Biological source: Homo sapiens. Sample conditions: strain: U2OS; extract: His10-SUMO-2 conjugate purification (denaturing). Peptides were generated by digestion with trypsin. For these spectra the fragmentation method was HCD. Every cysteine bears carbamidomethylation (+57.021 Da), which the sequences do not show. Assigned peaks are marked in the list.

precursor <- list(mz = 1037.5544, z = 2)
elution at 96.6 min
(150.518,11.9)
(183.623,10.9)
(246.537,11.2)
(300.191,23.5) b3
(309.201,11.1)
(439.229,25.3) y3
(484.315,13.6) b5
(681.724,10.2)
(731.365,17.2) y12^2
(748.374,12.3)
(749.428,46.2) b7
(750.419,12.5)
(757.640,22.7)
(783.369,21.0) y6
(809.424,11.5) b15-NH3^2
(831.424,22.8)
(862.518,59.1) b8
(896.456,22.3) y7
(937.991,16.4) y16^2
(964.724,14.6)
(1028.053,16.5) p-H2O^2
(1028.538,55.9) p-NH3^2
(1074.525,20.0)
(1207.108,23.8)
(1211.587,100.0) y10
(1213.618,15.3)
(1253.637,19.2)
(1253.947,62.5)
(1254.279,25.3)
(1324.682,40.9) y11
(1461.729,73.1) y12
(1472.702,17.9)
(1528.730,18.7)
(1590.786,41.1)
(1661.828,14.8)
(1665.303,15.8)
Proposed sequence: VVTLAQHISEVITQDYTR with an M+1 precursor [probable]
Chemical formula: C91H149N25O30 | Theoretical neutral mass: 2072.0902 Da | Protein: Nuclear receptor corepressor 2 (NCOR2, Q9Y618) | Location: 2129-2146 | Species: Homo sapiens | Stretches of unproven order: L4-A5, S9-V11, T13-D15, Y16-R18